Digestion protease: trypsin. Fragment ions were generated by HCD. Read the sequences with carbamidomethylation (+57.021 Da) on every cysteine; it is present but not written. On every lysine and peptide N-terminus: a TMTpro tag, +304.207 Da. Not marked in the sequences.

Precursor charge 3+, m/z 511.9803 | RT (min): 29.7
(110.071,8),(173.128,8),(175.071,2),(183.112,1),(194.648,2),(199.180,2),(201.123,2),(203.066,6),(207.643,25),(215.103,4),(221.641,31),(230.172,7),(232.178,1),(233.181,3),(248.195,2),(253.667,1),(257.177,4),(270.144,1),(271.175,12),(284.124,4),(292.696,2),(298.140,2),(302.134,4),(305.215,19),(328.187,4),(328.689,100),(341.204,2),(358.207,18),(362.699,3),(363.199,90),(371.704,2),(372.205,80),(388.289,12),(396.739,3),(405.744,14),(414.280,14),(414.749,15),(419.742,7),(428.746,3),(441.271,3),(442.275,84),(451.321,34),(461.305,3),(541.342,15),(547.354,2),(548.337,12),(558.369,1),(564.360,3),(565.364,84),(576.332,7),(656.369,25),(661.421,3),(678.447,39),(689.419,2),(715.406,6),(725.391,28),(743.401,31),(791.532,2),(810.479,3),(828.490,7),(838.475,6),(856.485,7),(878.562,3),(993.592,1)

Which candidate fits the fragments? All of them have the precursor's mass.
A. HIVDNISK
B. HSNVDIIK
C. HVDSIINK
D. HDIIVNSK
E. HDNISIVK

Option C. Matched ions (b and y): 3 for A, 3 for B, 16 for C, 3 for D and 3 for E.

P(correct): 99%
Marked peaks:
- 110.07: imm H
- 173.13: int(SI-CO)
- 175.07: int(DS-CO)
- 183.11: int(SI-H2O)
- 201.12: int(SI)
- 203.07: int(DS)
- 215.10: int(VD)
- 221.64: b1++
- 271.18: b2++
- 284.12: int(VDS-H2O)
- 302.13: int(VDS)
- 305.22: cleaved tag
- 328.69: b3++
- 363.20: b4-H2O++
- 372.21: b4++
- 414.28: a1+
- 419.74: b5-H2O++
- 428.75: b5++
- 442.28: b1+
- 451.32: y1+
- 541.34: b2+
- 547.35: y2-H2O+
- 548.34: y2-NH3+
- 565.36: y2+
- 656.37: b3+
- 661.42: y3-NH3+
- 678.45: y3+
- 715.41: a4+
- 725.39: b4-H2O+
- 743.40: b4+
- 791.53: y4+
- 828.49: a5+
- 838.48: b5-H2O+
- 856.49: b5+
- 878.56: y5+
- 993.59: y6+